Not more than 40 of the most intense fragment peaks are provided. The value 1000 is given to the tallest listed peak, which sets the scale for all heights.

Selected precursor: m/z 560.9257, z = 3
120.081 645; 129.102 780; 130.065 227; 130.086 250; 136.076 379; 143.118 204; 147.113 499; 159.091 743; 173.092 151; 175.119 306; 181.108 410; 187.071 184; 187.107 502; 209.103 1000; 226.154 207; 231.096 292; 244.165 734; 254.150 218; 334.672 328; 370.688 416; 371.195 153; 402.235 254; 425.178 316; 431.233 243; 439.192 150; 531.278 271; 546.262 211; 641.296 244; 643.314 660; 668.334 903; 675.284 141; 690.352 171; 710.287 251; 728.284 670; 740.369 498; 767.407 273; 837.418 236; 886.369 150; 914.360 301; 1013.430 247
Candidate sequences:
1. HATESSDWVHESAPK [very high]
Mods: none
Precursor error: +0.8 ppm
Backbone bonds with an ion: 9 of 14
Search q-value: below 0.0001
Observed mass: 1679.755 Da
Order not fixed by the main ion series: H1-A2, T3-E4, S5-D7, S12-A13
Fragment annotation: 129.102 y1-H2O, 130.086 y1-NH3, 147.113 y1, 159.091 W immonium, 173.092 int. AT, 181.108 a2, 209.103 b2, 226.154 y2-H2O, 231.096 int. TE, 244.165 y2, 334.672 y6++, 402.235 y4, 425.178 int. HESA, 439.192 b4, 531.278 y5, 668.334 y6, 728.284 b7, 767.407 y7, 886.369 a8, 914.360 b8, 1013.430 b9

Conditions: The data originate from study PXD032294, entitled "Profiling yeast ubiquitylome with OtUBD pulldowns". organism=Saccharomyces cerevisiae. Sample conditions: material: whole cell lysate, affinity pulldown eluate; medium: YPD; time: mid-exponential phase. Proteins were subjected to digestion with trypsin. Analysis was carried out on Q Exactive.